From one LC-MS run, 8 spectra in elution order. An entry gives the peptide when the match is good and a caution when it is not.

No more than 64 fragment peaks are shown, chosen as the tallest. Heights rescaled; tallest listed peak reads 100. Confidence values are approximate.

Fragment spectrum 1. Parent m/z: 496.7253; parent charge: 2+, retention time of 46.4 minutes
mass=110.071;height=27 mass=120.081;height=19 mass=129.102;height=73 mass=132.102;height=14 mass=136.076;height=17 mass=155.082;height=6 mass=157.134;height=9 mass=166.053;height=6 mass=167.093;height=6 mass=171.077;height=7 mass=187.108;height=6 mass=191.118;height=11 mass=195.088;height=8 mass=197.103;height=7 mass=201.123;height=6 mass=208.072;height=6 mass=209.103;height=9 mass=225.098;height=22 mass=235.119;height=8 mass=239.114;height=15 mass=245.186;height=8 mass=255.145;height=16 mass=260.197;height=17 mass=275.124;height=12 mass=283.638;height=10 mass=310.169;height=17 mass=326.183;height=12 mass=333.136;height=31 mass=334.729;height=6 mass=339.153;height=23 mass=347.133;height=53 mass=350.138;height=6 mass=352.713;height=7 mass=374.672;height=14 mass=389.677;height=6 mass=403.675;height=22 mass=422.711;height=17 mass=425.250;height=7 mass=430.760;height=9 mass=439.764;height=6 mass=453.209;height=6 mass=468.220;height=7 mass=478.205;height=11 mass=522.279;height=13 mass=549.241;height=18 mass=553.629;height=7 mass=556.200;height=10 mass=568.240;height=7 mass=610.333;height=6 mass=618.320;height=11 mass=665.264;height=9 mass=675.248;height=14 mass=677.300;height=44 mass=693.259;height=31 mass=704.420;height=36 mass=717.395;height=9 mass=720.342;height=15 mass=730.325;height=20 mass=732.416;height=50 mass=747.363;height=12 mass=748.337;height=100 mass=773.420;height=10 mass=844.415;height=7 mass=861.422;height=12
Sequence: not identified
Seems to contain ions of: HPDQAQAIL, 2+, precursor 496.76. Ions: y1 132.10, b2 235.12, y2 245.19, b4 478.21, b5 549.24, b6 677.30, b7 748.34, b8 861.42

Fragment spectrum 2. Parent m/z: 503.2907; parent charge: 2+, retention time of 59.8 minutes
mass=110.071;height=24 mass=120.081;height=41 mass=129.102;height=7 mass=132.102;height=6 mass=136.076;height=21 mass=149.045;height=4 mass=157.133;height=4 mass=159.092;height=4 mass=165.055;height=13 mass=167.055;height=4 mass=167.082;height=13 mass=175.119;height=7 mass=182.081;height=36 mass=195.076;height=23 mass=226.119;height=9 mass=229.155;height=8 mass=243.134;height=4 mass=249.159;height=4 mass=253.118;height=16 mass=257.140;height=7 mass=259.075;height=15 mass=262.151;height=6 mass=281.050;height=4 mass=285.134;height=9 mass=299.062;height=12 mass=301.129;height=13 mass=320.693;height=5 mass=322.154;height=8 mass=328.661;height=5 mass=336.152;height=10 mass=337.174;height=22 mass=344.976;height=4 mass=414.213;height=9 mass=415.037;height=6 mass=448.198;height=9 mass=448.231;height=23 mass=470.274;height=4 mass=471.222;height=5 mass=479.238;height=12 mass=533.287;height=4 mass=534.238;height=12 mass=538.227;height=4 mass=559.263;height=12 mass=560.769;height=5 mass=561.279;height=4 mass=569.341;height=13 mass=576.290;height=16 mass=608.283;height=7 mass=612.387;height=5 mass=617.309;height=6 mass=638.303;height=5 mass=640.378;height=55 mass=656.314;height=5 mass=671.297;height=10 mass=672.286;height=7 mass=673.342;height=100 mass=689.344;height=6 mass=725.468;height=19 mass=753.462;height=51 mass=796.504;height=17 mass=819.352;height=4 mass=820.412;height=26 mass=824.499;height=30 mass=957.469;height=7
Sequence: RLAEVALAY
Chance of being right: 90%
Close rivals: none in contention
Intensity explained: 31%
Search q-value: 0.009
Fragment matches:
immonium Y: 136.08
y1: 182.08
y2: 253.12
b6(2+): 320.69
b4: 470.27
b5: 569.34
a6: 612.39
b6: 640.38
a7: 725.47
b7: 753.46
a8: 796.50
b8: 824.50

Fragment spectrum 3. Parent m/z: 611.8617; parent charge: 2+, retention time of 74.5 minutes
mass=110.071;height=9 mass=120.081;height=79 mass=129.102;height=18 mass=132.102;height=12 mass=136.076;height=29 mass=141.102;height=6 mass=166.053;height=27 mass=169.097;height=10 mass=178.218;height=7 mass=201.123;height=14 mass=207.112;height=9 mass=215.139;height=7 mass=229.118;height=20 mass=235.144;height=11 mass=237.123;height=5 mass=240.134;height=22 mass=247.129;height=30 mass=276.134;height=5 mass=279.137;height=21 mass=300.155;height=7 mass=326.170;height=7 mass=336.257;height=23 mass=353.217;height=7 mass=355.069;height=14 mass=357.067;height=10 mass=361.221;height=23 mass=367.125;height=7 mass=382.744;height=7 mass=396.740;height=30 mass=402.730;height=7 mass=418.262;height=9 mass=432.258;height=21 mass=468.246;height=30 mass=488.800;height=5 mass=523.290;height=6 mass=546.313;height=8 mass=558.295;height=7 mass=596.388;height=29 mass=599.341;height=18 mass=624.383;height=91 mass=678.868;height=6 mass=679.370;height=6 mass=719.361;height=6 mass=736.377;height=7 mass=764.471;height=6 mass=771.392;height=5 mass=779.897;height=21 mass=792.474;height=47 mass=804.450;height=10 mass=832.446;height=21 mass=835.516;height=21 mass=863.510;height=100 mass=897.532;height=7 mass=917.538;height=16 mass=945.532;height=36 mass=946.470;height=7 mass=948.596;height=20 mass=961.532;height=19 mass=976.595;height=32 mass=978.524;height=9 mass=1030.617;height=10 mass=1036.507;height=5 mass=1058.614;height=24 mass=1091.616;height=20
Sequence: PRLTGVPAALDL
Chance of being right: 95%
Close rivals: none in contention
Intensity explained: 51%
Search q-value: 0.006
Fragment matches:
y1: 132.10
y2-H2O: 229.12
int(PAA): 240.13
y2: 247.13
int(ALD): 300.16
int(PAAL): 353.22
b7(2+): 361.22
b8(2+): 396.74
b9(2+): 432.26
int(PAALD): 468.25
b10(2+): 488.80
b11(2+): 546.31
a6: 596.39
y6: 599.34
b6: 624.38
b8: 792.47
a9: 835.52
b9: 863.51
a10: 948.60
b10: 976.60
b11: 1091.62

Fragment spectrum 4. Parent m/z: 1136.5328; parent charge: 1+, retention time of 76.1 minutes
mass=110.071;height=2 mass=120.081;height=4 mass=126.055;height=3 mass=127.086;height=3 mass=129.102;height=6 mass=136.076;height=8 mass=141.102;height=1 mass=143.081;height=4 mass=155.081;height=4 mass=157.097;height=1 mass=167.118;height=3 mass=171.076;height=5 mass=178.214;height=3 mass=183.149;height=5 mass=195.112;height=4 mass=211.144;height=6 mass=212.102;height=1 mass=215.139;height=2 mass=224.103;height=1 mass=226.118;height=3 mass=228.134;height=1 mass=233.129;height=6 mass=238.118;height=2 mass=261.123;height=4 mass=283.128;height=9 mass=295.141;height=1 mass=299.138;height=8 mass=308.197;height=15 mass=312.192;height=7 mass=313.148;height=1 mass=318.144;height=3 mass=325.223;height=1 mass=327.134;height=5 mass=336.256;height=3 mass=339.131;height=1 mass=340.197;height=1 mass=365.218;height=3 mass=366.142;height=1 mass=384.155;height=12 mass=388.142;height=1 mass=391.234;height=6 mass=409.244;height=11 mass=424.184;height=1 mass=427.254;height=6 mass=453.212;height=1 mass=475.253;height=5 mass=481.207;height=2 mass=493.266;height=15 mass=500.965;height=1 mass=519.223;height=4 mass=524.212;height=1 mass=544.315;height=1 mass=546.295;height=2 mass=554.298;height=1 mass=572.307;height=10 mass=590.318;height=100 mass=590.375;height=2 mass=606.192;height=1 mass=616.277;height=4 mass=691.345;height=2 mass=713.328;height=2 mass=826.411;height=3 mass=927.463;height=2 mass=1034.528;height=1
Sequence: YYGYPPLTY
Chance of being right: 90%
Close rivals: none in contention
Intensity explained: 71%
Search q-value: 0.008
Fragment matches:
immonium Y: 136.08
int(PP-CO): 167.12
int(PL-CO): 183.15
int(PP): 195.11
int(PL): 211.14
int(LT): 215.14
int(YP-CO): 233.13
int(YP): 261.12
y2: 283.13
a2: 299.14
int(PPL): 308.20
int(PLT): 312.19
int(GYP): 318.14
b2: 327.13
b3: 384.16
int(PPLT): 409.24
y4-H2O: 475.25
int(YGYP): 481.21
y4: 493.27
y5-H2O: 572.31
y5: 590.32

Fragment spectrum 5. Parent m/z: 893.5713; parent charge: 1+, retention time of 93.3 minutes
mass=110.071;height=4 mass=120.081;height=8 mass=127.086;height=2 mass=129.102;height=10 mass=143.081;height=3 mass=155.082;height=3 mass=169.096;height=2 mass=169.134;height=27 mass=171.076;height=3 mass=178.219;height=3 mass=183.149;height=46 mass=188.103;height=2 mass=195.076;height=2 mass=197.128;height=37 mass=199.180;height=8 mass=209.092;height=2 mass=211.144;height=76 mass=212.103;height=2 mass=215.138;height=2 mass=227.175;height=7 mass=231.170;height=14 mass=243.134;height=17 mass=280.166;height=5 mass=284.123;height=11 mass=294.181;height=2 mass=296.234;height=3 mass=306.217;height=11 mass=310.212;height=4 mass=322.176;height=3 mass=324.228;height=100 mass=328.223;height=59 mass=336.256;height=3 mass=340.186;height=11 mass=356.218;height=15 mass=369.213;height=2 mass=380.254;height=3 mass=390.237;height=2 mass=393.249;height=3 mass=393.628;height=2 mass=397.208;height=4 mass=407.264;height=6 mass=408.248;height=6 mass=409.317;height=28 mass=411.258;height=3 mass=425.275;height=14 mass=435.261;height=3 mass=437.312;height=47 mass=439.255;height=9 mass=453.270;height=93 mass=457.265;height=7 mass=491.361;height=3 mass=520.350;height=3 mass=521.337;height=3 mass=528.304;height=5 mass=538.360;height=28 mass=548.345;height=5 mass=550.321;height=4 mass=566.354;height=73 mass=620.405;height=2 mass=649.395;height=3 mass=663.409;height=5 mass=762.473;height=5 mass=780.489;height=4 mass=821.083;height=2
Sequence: LPILEPVL
Chance of being right: 95%
Close rivals: none in contention
Intensity explained: 84%
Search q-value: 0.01
Fragment matches:
int(PV-CO): 169.13
a2: 183.15
int(PV): 197.13
int(IL-CO): 199.18
b2: 211.14
int(LE-CO): 215.14
int(IL): 227.18
y2: 231.17
int(LE): 243.13
a3: 296.23
y3-H2O: 310.21
int(LEP-H2O): 322.18
b3: 324.23
y3: 328.22
int(LEP): 340.19
int(ILE): 356.22
a4: 409.32
b4: 437.31
y4-H2O: 439.26
int(PILE): 453.27
y4: 457.27
a5: 538.36
b5-H2O: 548.35
int(PILEP): 550.32
b5: 566.35
int(PILEPV): 649.40
b6: 663.41
b7: 762.47
y7: 780.49

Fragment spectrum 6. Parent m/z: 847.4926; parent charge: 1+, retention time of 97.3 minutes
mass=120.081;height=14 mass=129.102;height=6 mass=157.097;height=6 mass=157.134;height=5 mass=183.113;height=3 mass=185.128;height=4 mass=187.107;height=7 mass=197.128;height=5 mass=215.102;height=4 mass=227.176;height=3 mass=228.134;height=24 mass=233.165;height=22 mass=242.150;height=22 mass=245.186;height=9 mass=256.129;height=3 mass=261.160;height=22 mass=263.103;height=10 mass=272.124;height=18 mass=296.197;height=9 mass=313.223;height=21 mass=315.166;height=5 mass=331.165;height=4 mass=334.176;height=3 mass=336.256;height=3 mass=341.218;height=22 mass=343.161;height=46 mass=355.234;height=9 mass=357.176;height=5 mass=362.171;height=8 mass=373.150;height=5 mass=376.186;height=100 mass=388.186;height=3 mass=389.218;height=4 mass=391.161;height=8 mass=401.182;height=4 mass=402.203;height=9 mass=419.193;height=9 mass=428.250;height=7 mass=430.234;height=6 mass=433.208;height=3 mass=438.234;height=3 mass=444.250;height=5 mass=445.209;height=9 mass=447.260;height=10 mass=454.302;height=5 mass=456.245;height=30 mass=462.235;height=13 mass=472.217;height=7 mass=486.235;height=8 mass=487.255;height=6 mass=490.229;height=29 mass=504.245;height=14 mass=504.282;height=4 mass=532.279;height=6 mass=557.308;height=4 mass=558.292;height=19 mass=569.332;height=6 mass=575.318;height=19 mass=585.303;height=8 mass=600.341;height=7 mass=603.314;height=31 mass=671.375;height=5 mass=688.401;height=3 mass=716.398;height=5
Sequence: IFDVGALL
Chance of being right: 80%
Close rivals: IQDFVLL [10%]
Fragment matches (best match):
immonium F: 120.08
y2-H2O: 227.18
int(VGA): 228.13
a2: 233.17
int(GAL): 242.15
y2: 245.19
b2: 261.16
int(DVG): 272.12
int(VGAL): 341.22
int(DVGA): 343.16
y4-H2O: 355.23
int(FDV): 362.17
b3: 376.19
int(FDVG): 419.19
a5: 504.28
b5: 532.28
y6-H2O: 569.33
a6: 575.32
b6-H2O: 585.30
b6: 603.31
a7: 688.40
b7: 716.40

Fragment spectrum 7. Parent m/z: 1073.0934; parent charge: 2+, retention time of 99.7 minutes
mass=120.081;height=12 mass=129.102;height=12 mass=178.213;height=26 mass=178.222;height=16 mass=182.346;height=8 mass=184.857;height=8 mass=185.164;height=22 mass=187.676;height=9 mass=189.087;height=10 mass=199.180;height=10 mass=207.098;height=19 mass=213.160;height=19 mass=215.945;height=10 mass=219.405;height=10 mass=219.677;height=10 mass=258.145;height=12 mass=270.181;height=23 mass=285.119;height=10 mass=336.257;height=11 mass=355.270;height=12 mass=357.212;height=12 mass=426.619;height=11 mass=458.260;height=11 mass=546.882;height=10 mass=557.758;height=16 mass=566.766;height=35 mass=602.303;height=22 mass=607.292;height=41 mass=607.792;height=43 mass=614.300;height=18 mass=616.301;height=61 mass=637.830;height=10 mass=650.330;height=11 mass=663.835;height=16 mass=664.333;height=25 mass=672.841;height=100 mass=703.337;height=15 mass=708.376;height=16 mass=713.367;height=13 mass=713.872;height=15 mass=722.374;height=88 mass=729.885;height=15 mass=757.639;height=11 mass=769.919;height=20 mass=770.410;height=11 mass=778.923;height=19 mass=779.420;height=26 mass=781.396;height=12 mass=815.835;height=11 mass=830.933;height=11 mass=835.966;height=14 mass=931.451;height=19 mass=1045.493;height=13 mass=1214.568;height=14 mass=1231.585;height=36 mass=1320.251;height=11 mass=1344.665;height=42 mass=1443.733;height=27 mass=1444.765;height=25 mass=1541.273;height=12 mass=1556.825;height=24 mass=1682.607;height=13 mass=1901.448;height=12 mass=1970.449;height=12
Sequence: ASSGASGGKIDNSVLVLIVGLST
Chance of being right: 90%
Close rivals: none in contention
Intensity explained: 68%
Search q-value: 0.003
Fragment matches:
int(VL-CO): 185.16
y2-H2O: 189.09
y2: 207.10
int(VL): 213.16
int(GLS): 258.15
int(IVG): 270.18
b4-H2O: 285.12
int(KID): 357.21
y5-H2O: 458.26
b13-H2O(2+): 557.76
b13(2+): 566.77
b14-H2O(2+): 607.29
b14-NH3(2+): 607.79
b14(2+): 616.30
b15-H2O(2+): 663.84
b15-NH3(2+): 664.33
b15(2+): 672.84
b9: 703.34
b16-H2O(2+): 713.37
b16-NH3(2+): 713.87
b16(2+): 722.37
b17-H2O(2+): 769.92
b17-NH3(2+): 770.41
b17(2+): 778.92
b17(2+) iso1: 779.42
b11: 931.45
b12: 1045.49
b14-NH3: 1214.57
b14: 1231.59
b15: 1344.67
b16: 1443.73
b17: 1556.83

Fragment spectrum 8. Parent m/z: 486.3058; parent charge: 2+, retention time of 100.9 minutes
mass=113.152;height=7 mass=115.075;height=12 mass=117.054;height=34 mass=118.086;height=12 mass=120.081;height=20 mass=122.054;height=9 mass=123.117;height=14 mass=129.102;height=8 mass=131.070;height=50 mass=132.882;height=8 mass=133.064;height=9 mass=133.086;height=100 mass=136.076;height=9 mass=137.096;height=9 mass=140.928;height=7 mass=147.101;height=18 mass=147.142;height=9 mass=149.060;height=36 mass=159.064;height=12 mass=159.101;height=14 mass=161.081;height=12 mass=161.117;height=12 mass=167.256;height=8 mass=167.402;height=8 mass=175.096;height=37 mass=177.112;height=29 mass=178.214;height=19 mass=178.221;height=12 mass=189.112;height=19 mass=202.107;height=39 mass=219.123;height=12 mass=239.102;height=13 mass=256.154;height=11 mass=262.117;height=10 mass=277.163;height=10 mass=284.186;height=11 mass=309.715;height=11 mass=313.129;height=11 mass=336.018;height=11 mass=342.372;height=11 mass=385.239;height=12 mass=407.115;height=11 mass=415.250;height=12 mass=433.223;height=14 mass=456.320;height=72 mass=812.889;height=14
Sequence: no peptide assigned

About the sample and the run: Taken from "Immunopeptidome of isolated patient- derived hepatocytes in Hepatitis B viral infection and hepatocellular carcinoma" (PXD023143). The specimen is from Homo sapiens. Recorded for this sample: extract: HLA-I bound peptides (immunoprecipitation). No protease was added before measurement. Spectra from Orbitrap Fusion Lumos, fragmentation method HCD.